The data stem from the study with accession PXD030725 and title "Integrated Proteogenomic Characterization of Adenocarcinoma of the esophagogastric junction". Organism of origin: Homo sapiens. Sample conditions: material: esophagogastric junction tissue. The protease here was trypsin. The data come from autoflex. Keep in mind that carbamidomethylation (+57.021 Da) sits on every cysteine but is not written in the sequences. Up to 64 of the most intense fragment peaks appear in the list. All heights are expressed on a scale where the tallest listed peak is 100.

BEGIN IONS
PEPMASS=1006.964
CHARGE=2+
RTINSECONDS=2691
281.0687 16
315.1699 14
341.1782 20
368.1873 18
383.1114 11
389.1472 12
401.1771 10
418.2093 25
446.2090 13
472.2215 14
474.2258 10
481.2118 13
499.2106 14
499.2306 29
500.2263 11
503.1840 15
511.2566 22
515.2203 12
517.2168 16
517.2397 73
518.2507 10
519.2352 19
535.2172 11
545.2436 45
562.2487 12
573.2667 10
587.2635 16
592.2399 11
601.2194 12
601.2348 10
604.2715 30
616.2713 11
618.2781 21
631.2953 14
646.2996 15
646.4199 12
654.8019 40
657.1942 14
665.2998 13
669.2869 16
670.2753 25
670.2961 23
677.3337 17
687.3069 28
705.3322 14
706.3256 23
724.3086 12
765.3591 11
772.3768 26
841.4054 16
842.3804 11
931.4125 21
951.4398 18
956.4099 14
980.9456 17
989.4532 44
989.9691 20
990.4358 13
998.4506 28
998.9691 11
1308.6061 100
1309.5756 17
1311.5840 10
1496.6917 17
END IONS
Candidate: GGSMLASTPEFYQVCHTK
Chance of being right: 70%
Not ruled out: anything else - 30%
Precursor neutral mass: 2011.913 Da
Fragment matches:
mz,ion
368.1873,y3-17
418.2093,a5
446.2090,b5
499.2306,b6-18
517.2397,b6
545.2436,y4
604.2715,b7
646.2996,y10-17(2+)
654.8019,y10(2+)
687.3069,b8-18
705.3322,b8
772.3768,y6
931.4125,b10
998.4506,p-17(2+)
1308.6061,y10
1496.6917,y12